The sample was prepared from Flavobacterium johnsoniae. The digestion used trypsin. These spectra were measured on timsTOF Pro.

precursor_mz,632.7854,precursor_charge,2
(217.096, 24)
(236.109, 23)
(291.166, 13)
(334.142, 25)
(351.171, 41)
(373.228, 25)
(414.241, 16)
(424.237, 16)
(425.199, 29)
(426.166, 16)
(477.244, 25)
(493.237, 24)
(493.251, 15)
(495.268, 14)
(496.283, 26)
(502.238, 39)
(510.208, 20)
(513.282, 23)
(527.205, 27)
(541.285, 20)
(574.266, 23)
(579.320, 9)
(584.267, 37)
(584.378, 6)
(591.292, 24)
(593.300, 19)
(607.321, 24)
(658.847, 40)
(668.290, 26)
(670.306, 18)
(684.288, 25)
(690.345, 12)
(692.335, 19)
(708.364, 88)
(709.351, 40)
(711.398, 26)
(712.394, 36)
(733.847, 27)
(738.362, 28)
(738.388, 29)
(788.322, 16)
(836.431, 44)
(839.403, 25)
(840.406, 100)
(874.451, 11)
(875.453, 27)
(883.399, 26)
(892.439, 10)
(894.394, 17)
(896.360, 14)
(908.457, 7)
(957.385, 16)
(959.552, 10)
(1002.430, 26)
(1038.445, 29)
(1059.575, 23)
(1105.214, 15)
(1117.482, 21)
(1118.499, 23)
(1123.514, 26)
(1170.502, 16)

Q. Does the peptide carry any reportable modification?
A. None.

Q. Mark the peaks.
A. y3+ 291.166; y4+ 477.244; y5+ 591.292; y6+ 738.362; y7+ 839.403; y9+ 1117.482; b3+ 426.166; b4+ 527.205; b6+ 788.322; y5-NH3+ 574.266; b7-NH3+ 957.385

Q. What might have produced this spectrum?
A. FDYTFNWSGK
Match confidence: 0.99

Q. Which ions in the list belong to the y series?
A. y3, y4, y5, y6, y7 and y9.

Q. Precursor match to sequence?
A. Taking 632.7853 as the calculated m/z, the error equals +0.2 ppm.

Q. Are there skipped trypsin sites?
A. No, none.

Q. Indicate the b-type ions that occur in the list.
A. b3, b4 and b6.